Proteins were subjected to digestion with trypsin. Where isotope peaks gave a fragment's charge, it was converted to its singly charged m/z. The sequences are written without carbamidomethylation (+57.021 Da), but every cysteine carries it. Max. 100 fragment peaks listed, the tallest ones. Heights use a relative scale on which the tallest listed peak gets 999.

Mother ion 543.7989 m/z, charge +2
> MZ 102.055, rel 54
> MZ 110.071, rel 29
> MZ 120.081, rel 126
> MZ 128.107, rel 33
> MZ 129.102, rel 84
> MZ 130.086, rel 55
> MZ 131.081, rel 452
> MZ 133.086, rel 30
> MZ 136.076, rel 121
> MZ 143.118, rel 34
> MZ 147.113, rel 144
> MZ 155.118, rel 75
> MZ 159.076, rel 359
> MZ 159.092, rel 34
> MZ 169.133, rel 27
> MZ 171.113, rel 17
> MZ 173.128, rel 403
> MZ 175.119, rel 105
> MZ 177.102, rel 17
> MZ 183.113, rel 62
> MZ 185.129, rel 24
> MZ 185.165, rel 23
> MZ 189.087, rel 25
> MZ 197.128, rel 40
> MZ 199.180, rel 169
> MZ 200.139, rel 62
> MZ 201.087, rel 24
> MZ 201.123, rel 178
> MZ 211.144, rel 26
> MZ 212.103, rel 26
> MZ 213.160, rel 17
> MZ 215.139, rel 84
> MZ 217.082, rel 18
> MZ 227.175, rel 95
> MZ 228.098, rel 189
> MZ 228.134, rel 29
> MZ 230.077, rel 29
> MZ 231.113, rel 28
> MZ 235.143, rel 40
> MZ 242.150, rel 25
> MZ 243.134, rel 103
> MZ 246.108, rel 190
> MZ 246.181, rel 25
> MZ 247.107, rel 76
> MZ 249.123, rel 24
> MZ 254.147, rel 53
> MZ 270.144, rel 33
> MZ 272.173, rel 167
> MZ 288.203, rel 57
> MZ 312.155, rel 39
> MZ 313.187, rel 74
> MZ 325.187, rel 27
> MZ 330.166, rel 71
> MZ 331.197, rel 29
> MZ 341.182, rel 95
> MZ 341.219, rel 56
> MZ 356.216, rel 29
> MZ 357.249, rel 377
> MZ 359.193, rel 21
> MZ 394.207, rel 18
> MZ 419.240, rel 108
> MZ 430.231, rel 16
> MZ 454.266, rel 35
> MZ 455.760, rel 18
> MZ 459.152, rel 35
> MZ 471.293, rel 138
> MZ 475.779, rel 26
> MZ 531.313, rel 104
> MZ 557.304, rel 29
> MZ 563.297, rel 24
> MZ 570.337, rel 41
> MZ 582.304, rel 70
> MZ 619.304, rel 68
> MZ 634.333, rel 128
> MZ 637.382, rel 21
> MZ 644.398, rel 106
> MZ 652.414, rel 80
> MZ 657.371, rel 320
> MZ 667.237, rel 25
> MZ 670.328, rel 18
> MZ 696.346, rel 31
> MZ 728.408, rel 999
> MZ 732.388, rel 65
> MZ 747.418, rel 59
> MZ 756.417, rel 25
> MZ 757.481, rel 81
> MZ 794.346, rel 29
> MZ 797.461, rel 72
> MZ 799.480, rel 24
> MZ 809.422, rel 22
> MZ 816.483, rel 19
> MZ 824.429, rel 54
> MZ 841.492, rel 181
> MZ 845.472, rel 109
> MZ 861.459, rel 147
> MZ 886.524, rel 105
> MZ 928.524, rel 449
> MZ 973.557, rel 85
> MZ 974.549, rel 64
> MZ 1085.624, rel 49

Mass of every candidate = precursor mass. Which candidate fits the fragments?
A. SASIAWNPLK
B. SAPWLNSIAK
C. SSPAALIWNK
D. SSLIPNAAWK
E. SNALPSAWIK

A.

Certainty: 99%
Ions assigned:
129.102 → y1-H2O
130.086 → y1-NH3
131.081 → a2
147.113 → y1
159.076 → b2
159.092 → immonium W
173.128 → internal-SI-CO
183.113 → internal-SI-H2O
185.129 → internal-IA
201.123 → internal-SI
211.144 → internal-PL
212.103 → internal-NP
228.098 → b3-H2O
246.108 → b3
325.187 → internal-NPL
331.197 → a4
341.182 → b4-H2O
357.249 → y3
359.193 → b4
430.231 → b5
454.266 → y4-NH3
455.760 → y8-H2O 2+
471.293 → y4
657.371 → y5
728.408 → y6
841.492 → y7
928.524 → y8